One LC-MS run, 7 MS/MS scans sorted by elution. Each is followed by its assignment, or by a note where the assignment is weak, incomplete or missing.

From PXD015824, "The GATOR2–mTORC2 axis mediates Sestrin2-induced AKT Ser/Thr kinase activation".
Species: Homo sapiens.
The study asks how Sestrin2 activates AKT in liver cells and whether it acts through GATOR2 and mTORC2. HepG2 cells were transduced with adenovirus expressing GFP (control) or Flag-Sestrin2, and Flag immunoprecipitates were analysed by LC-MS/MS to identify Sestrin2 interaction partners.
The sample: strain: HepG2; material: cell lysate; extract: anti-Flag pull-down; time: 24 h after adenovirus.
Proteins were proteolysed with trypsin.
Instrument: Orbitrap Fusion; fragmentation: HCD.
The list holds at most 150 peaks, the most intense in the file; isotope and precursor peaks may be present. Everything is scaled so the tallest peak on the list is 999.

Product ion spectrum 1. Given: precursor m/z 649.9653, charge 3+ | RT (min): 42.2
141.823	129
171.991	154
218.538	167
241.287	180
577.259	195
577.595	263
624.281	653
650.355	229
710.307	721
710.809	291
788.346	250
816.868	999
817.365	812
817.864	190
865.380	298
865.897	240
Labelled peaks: 624.28 is y11^2 | 710.31 is y13^2 | 816.87 is y16^2 | 865.38 is y17^2 | 577.26 is y17^3 | 788.35 is b9 | 577.60 is y17^3 iso1 | 710.81 is y13^2 iso1 | 817.37 is y16^2 iso1 | 817.86 is y16^2 iso2
Proposed peptide: FAPGGVGDSGP[+15.9949]GEEQRESR 30%

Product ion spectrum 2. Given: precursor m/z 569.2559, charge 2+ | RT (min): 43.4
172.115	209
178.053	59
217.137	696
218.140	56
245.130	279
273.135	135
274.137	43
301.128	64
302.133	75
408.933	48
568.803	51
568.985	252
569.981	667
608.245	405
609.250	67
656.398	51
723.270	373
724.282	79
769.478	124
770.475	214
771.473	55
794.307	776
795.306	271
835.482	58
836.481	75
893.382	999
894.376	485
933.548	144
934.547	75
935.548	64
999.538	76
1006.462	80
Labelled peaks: 608.25 is y4 | 723.27 is y5 | 794.31 is y6 | 893.38 is y7 | 1006.46 is y8 | 245.13 is b2 | 217.14 is a2 | 218.14 is a2 iso1 | 609.25 is y4 iso1 | 795.31 is y6 iso1
Proposed peptide: MIVADSE[+57.0215]C[+57.0215]R 70%

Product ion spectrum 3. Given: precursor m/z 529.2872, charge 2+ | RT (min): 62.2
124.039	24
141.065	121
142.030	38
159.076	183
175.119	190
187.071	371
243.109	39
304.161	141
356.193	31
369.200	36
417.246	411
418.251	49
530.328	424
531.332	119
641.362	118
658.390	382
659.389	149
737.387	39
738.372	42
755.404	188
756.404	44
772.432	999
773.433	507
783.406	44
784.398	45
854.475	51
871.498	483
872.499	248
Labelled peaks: 175.12 is y1 | 304.16 is y2 | 417.25 is y3 | 658.39 is y5 | 772.43 is y6 | 871.50 is y7 | 187.07 is b2 | 641.36 is y5-NH3 | 755.40 is y6-NH3 | 854.48 is y7-NH3 | 737.39 is b7-NH3 | 159.08 is a2 | 243.11 is internal-NQ | 356.19 is internal-NQL | 418.25 is y3 iso1 | 659.39 is y5 iso1 | 756.40 is y6-NH3 iso1 | 773.43 is y6 iso1 | 872.50 is y7 iso1
Proposed peptide: GEVNQLLER 99%
Calculated monoisotopic mass: 1056.5564 Da; Precursor mass error: +3.3 ppm

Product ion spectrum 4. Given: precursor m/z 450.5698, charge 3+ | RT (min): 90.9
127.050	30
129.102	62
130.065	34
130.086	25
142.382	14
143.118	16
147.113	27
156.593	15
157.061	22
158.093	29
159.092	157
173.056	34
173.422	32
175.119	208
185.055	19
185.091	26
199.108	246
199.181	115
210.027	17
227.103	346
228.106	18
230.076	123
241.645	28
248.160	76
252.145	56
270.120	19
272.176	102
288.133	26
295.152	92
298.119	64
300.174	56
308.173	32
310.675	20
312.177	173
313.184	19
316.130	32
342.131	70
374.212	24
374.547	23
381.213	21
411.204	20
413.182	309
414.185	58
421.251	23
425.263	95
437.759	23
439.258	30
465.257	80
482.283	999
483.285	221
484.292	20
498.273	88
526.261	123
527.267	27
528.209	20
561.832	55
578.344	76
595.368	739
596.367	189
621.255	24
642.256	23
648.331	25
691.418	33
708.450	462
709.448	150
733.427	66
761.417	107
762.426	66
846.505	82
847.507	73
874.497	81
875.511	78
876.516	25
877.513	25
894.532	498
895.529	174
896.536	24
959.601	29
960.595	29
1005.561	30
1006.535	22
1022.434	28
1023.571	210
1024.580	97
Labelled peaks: 175.12 is y1 | 312.18 is y2 | 156.59 is y2^2 | 425.26 is y3 | 482.28 is y4 | 241.65 is y4^2 | 595.37 is y5 | 708.45 is y6 | 894.53 is y7 | 1023.57 is y8 | 374.21 is y9^3 | 230.08 is b3 | 642.26 is b6 | 158.09 is y1-NH3 | 295.15 is y2-NH3 | 465.26 is y4-NH3 | 578.34 is y5-NH3 | 691.42 is y6-NH3 | 439.26 is y7-NH3^2 | 1005.56 is y8-H2O | 1006.54 is y8-NH3 | 173.06 is internal-GD | 199.11 is internal-PE-CO | 227.10 is internal-PE | 288.13 is internal-EW-CO | 298.12 is internal-EW-H2O | 308.17 is internal-GLH | 316.13 is internal-EW | 342.13 is internal-DPE | 413.18 is internal-PEW | 528.21 is internal-DPEW | 159.09 is imm W | 228.11 is internal-PE iso1 | 313.18 is y2 iso1 | 374.55 is y9^3 iso1 | 414.19 is internal-PEW iso1 | 483.29 is y4 iso1 | 484.29 is y4 iso2 | 596.37 is y5 iso1 | 709.45 is y6 iso1 | 895.53 is y7 iso1 | 896.54 is y7 iso2 | 1024.58 is y8 iso1
Proposed peptide: GGDPEWLLGLHR 99%
Calculated monoisotopic mass: 1348.6888 Da; Precursor mass error: -0.9 ppm; Source protein: Sestrin-2 (SESN2, P58004); Organism: Homo sapiens

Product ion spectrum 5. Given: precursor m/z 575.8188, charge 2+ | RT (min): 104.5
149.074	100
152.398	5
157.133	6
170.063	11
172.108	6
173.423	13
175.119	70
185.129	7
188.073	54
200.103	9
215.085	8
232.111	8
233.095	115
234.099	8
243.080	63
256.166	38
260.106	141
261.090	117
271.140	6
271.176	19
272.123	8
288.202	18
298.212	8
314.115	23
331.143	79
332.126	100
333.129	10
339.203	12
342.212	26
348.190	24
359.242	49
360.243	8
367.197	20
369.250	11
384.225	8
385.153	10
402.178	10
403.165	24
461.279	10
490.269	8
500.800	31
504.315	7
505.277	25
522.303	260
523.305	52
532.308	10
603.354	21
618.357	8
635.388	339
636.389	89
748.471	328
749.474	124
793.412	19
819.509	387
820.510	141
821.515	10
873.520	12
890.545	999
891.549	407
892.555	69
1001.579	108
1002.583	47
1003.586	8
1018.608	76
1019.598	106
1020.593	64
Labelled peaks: 175.12 is y1 | 288.20 is y2 | 359.24 is y3 | 522.30 is y4 | 635.39 is y5 | 748.47 is y6 | 819.51 is y7 | 890.55 is y8 | 1019.60 is y9 | 261.09 is b2 | 332.13 is b3 | 403.17 is b4 | 271.18 is y2-NH3 | 342.21 is y3-NH3 | 505.28 is y4-NH3 | 618.36 is y5-NH3 | 873.52 is y8-NH3 | 243.08 is b2-H2O | 314.12 is b3-H2O | 385.15 is b4-H2O | 233.10 is a2 | 157.13 is internal-AL-CO | 185.13 is internal-AL | 256.17 is internal-AAL | 272.12 is internal-Q[+0.9840]AA | 298.21 is internal-ALL | 348.19 is internal-LYA | 369.25 is internal-AALL | 461.28 is internal-ALLY | 234.10 is a2 iso1 | 333.13 is b3 iso1 | 360.24 is y3 iso1 | 523.31 is y4 iso1 | 636.39 is y5 iso1 | 749.47 is y6 iso1 | 820.51 is y7 iso1 | 821.52 is y7 iso2 | 891.55 is y8 iso1 | 892.56 is y8 iso2 | 1020.59 is y9 iso1
Proposed peptide: MQ[+0.9840]AALLYALR 90%; or MQAALLYALR picked at isotope +1 5%
Calculated monoisotopic mass: 1149.6216 Da; Precursor mass error: +1.2 ppm; Source protein: Sestrin-2 (SESN2, P58004); Organism: Homo sapiens

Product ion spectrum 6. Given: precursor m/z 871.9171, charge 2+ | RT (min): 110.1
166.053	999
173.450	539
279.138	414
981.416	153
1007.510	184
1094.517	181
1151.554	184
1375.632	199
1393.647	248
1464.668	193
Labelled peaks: 166.05 is y1 | 279.14 is y2 | 981.42 is b9 | 1094.52 is b10 | 1151.55 is b11 | 1393.65 is b13 | 1464.67 is b14 | 1375.63 is b13-H2O
Proposed peptide: EGAESLEQHLGLEALM[+15.9949] 90%
Calculated monoisotopic mass: 1741.8193 Da; Precursor mass error: +0.2 ppm; Source protein: Sestrin-2 (SESN2, P58004); Organism: Homo sapiens

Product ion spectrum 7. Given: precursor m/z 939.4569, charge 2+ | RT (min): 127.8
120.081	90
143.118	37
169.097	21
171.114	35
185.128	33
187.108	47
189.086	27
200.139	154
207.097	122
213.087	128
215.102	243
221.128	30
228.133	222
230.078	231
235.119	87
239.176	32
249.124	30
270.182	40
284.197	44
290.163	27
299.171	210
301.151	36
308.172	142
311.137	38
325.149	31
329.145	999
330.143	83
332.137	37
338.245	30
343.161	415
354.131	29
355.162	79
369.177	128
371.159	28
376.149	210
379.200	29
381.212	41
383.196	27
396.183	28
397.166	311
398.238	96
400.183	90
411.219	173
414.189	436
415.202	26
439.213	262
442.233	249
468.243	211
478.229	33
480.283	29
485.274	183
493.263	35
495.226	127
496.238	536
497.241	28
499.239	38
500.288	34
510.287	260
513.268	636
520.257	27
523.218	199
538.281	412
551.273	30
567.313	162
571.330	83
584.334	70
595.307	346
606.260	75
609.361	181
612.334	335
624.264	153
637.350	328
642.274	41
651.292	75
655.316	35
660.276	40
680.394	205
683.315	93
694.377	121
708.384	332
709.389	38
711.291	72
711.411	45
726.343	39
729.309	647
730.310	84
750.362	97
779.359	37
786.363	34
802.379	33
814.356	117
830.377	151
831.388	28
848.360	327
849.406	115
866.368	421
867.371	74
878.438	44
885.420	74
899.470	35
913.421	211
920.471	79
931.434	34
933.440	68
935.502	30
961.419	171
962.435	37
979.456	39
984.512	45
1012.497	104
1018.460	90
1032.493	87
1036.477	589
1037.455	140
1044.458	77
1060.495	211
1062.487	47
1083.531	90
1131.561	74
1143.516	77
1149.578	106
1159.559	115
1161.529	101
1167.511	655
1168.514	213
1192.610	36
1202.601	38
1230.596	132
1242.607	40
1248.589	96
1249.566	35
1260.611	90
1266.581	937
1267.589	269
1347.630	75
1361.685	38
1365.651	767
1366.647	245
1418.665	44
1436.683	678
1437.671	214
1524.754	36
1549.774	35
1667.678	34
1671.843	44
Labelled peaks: 207.10 is y2 | 729.31 is y6 | 866.37 is y7 | 979.46 is y8 | 1036.48 is y9 | 1167.51 is y10 | 1266.58 is y11 | 1365.65 is y12 | 1436.68 is y13 | 1549.77 is y14 | 215.10 is b2 | 329.15 is b3 | 442.23 is b4 | 513.27 is b5 | 612.33 is b6 | 711.41 is b7 | 899.47 is b9 | 1361.69 is b13 | 1524.75 is b14 | 189.09 is y2-H2O | 711.29 is y6-H2O | 848.36 is y7-H2O | 1018.46 is y9-H2O | 1347.63 is y12-H2O | 1418.67 is y13-H2O | 311.14 is b3-H2O | 496.24 is b5-NH3 | 595.31 is b6-NH3 | 694.38 is b7-NH3 | 187.11 is a2 | 301.15 is a3 | 485.27 is a5 | 143.12 is internal-AV-CO | 171.11 is internal-AV | 185.13 is internal-LA | 200.14 is internal-NL-CO | 213.09 is internal-PD | 221.13 is internal-FT-CO | 228.13 is internal-NL | 230.08 is internal-DN | 235.12 is internal-HP | 249.12 is internal-FT | 270.18 is internal-AVV | 284.20 is internal-LAV | 299.17 is internal-NLA | 308.17 is internal-GLH | 343.16 is internal-DNL | 376.15 is internal-PDY | 398.24 is internal-NLAV | 439.21 is internal-MGLH | 523.22 is internal-PDYF | 624.26 is internal-PDYFT | 120.08 is imm F | 497.24 is b5-NH3 iso1 | 730.31 is y6 iso1 | 867.37 is y7 iso1 | 1168.51 is y10 iso1 | 1267.59 is y11 iso1 | 1366.65 is y12 iso1
Proposed peptide: VDNLAVVMGLHPDYFTS 99%
Calculated monoisotopic mass: 1876.9029 Da; Precursor mass error: -2.0 ppm; Source protein: Sestrin-2 (SESN2, P58004); Organism: Homo sapiens